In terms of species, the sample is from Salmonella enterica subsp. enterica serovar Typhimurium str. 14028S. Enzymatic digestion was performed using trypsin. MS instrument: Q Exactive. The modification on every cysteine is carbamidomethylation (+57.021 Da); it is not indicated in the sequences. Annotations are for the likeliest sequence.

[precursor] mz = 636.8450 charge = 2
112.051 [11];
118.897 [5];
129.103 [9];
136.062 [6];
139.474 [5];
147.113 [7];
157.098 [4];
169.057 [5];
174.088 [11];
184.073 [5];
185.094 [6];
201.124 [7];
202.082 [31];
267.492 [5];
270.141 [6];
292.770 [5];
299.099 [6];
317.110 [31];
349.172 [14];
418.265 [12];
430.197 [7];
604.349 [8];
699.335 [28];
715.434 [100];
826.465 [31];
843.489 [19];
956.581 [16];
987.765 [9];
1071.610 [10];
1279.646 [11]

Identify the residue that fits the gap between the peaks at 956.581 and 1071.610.
Gap of 115.029 observed, consistent with residue mass 115.027 for aspartate (D).

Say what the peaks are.
147.113: y1 +K, 418.265: y4 +ASL, 715.434: y7 +PTV, 843.489: y8 +Q, 956.581: y9 +I, 1071.610: y10 +D, 202.082: b2 +NS, 317.110: b3 +D, 430.197: b4 +I, 129.103: y1-H2O, 826.465: y8-NH3, 184.073: b2-H2O, 299.099: b3-H2O, 174.088: a2, 201.124: int TV

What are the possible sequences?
{"NSDIQPTVASLK": "very high, 99%"}